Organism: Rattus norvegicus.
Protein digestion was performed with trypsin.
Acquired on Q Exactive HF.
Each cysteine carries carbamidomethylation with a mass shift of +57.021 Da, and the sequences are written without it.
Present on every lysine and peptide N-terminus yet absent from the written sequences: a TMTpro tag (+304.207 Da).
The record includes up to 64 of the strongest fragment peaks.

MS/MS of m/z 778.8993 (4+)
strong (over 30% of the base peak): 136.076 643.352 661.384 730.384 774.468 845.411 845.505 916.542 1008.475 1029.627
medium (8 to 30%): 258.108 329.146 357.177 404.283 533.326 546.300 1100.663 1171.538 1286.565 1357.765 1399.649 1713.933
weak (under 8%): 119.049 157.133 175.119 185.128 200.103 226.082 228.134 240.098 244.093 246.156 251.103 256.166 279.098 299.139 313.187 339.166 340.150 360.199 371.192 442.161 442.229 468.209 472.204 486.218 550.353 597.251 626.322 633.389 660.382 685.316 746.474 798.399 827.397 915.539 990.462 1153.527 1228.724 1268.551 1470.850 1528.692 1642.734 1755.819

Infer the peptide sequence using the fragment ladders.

The precursor m/z of 778.8993 at charge 4+ translates to a neutral mass of 3111.568 Da.

y series, C-terminal residue first, counted from water plus a proton (19.018):
y1 175.119: +156.101 = R
y2 246.156: +71.037 = A
y3 360.199: +114.043 = N
y5 546.300: +186.101 = a mass that would fit S + V
y6 643.352: +97.052 = P
y7 730.384: +87.032 = S
y8 845.411: +115.027 = D
y9 1008.475: +163.064 = Y
y10 1171.538: +163.063 = Y
y11 1286.565: +115.027 = D
y12 1399.649: +113.084 = L/I
y13 1528.692: +129.043 = E
y14 1642.734: +114.042 = N
y15 1755.819: +113.085 = L/I
MH+ minus the last y ion: 1356.76 = a gap, left open

In the b series, reading runs from the N-terminus and begins at a proton (1.007):
b1 404.283: +403.276 = V with the terminal +304.21
b2 533.326: +129.043 = E
b3 661.384: +128.058 = Q
b4 774.468: +113.084 = L/I
b5 845.505: +71.037 = A
b6 916.542: +71.037 = A
b7 1029.627: +113.085 = L/I
b8 1100.663: +71.036 = A
b9 1228.724: +128.061 = Q
b10 1357.765: +129.041 = E
b11 1470.850: +113.085 = L/I
b13 1713.933: +243.083 = a mass that would fit D + Q, or E + N, or G + W

Result: VEQLAALAQELNELDYYDSP[186.101 Da]NAR, incomplete where a mass is shown. L = Leu or Ile.

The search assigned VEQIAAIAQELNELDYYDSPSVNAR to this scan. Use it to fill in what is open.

The gap of 186.101 is SV, calculated 186.100.
Total: 3111.569 Da calculated, 3111.568 Da from the precursor.

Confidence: 0.99
Fragment matches: imm. Y 136.08 | internal IA-CO 157.13 | y1 175.12 | internal IA 185.13 | internal AQ 200.10 | internal NE-H2O 226.08 | internal LN 228.13 | internal EQ-H2O 240.10 | internal NE 244.09 | y2 246.16 | internal DY-CO 251.10 | internal IAA 256.17 | internal EQ 258.11 | internal DY 279.10 | internal QIA 313.19 | internal AQE 329.15 | internal ELN-H2O 339.17 | internal ELN 357.18 | y3 360.20 | internal EQI 371.19 | b1 404.28 | internal DYY 442.16 | internal EQIA 442.23 | internal NELD 472.20 | internal ELNE 486.22 | b2 533.33 | y5 546.30 | y6-NH3 626.32 | a3 633.39 | y6 643.35 | b3 661.38 | y7 730.38 | a4 746.47 | b4 774.47 | y8-H2O 827.40 | y8 845.41 | b5 845.51 | b6 916.54 | y9-H2O 990.46 | y9 1008.48 | b7 1029.63 | b8 1100.66 | y10-H2O 1153.53 | y10 1171.54 | b9 1228.72 | y11-H2O 1268.55 | y11 1286.57 | b10 1357.77 | y12 1399.65 | b11 1470.85 | y13 1528.69 | y14 1642.73 | b13 1713.93 | y15 1755.82